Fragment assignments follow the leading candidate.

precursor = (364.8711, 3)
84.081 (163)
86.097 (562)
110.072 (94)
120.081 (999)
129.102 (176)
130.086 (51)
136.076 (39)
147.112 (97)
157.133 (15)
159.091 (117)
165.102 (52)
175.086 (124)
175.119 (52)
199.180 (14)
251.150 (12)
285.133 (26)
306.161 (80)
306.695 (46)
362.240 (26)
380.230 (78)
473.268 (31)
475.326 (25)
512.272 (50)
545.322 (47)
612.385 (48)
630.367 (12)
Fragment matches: 147.112 y1, 362.240 y3, 475.326 y4, 612.385 y5, 306.695 y5^2+, 380.230 y6^2+, 473.268 y7^2+, 129.102 y1-H2O, 130.086 y1-NH3, 306.161 a2, 251.150 int. HL, 285.133 int. FH, 84.081 Imm-K-NH3, 86.097 Imm-L/I, 110.072 Imm-H, 120.081 Imm-F, 159.091 Imm-W
Likeliest peptide: FWFHLSKK
Est. probability: 99%
Competing matches: n/a
Formula: C56H77N13O10 | Theoretical neutral mass: 1091.5916 Da | Precursor mass error: -0.2 ppm | Intensity explained: 87% | Bond coverage: 6 of 7 | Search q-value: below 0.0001 | Source protein: Polyphosphate kinase-2-related domain-containing protein (PP_1752, Q88M23) | Residues: 150-157 | Protein's organism: Pseudomonas putida | Neutral mass: 1091.591 Da

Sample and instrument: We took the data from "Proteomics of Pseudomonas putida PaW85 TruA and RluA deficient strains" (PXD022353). The analysed material came from Pseudomonas putida KT2440. Sample details: strain: PaW85 (KT2440 isogenic); material: whole cells; genotype: truA deletion; medium: M9 glucose + casamino acids; time: mid-log phase. Peptides were generated by digestion with trypsin. Spectra were acquired on LTQ Orbitrap XL.